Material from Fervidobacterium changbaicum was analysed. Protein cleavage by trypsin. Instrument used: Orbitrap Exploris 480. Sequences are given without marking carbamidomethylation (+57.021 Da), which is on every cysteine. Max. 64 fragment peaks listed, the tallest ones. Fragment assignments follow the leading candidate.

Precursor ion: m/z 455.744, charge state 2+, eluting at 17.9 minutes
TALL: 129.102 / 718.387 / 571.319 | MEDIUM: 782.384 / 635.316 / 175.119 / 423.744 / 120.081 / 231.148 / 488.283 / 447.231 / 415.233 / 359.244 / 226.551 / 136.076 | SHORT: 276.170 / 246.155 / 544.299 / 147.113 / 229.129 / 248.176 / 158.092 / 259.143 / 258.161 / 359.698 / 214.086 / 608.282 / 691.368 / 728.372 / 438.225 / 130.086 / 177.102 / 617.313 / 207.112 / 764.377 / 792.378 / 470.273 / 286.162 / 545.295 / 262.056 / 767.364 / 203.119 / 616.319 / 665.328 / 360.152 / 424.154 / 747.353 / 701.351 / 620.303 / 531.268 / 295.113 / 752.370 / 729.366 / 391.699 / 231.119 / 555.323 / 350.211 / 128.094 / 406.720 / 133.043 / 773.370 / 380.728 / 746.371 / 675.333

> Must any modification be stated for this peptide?
Modified: yes (oxidation on M3).

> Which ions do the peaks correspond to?
y1 +R 175.119
y2 +A 246.155
y3 +I 359.244
y4 +E 488.283
y5 +M(ox) 635.316
y6 +F 782.384
y6(2+) 391.699
b2 +KF 276.170
b5 +M(ox)EI 665.328
y1-NH3 158.092
y2-NH3 229.129
y4-H2O 470.273
y5-CH4SO 571.319
y5-H2O 617.313
y6-CH4SO 718.387
y6-H2O 764.377
y6-CH4SO(2+) 359.698
b2-H2O 258.161
b2-NH3 259.143
a2 248.176
precursor-CH4SO(2+) 423.744
precursor-NH3(2+) 447.231
int(FM(ox)E) 424.154
imm(F) 120.081

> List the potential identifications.
KFM(ox)EIAR
Probability: 0.99
Lower-ranked matches: none found